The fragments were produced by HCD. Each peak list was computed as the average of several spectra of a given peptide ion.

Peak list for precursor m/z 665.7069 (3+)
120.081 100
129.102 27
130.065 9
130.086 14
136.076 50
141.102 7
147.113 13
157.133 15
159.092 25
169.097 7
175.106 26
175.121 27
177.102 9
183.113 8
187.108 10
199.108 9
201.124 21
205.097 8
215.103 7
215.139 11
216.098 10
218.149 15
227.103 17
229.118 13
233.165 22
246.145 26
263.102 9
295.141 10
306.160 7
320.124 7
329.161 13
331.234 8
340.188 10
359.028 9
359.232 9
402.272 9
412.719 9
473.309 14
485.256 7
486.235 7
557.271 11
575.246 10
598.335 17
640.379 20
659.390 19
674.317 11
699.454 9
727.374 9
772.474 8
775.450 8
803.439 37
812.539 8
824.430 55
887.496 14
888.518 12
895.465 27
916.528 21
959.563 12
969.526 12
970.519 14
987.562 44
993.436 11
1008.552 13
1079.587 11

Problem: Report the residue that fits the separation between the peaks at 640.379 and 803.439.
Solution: Gap 163.060: tyrosine (Y), residue mass 163.063.

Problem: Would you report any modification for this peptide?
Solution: None to report.

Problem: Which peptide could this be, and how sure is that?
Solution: {"RLALEGYLAIAPELYFR": 0.99}

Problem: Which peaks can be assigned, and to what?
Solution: 120.081 imm F; 136.076 imm Y; 141.102 int AP-CO; 169.097 int AP; 175.121 y1; 199.108 int PE-CO; 227.103 int PE; 340.188 int PEL; 412.719 y6++; 485.256 y3; 598.335 y4; 640.379 b6; 727.374 y5; 775.450 a7; 803.439 b7; 824.430 y6; 888.518 a8; 895.465 y7; 916.528 b8; 959.563 a9; 987.562 b9; 1008.552 y8; 1079.587 y9

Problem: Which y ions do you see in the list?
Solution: y1, y3, y4, y5, y6, y7, y8 and y9.